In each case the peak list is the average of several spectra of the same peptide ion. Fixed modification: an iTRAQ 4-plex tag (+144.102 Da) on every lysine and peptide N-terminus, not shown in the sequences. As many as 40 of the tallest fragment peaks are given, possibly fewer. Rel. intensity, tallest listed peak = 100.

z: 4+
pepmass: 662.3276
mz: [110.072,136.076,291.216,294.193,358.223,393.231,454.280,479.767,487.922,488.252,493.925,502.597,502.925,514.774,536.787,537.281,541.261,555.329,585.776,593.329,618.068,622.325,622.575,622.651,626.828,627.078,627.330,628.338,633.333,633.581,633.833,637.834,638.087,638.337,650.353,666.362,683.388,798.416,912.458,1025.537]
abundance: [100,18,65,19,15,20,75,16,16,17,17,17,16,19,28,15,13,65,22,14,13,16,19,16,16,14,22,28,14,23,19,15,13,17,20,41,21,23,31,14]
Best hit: KTS[Phospho]QNENINHSLNDQTYK [0.80]; alternatively KT[Phospho]SQNENINHSLNDQTYK [0.20]
Fragment matches (first sequence):
* 110.072 = imm. H
* 136.076 = imm. Y
* 291.216 = y1+
* 294.193 = b3-H3PO4++
* 358.223 = b4-H3PO4++
* 454.280 = y2+
* 479.767 = b6-H3PO4++
* 536.787 = b7-H3PO4++
* 537.281 = b7-H3PO4++ iso1
* 541.261 = b11+++
* 555.329 = y3+
* 585.776 = b7++
* 593.329 = b8-H3PO4++
* 637.834 = prec-H3PO4++++
* 638.087 = prec-H3PO4++++ iso1
* 638.337 = prec-H3PO4++++ iso2
* 650.353 = b9-H3PO4++
* 666.362 = y4-NH3+
* 683.388 = y4+
* 798.416 = y5+
* 912.458 = y6+
* 1025.537 = y7+

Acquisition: The material is from Plasmodium falciparum. Fragmented by HCD.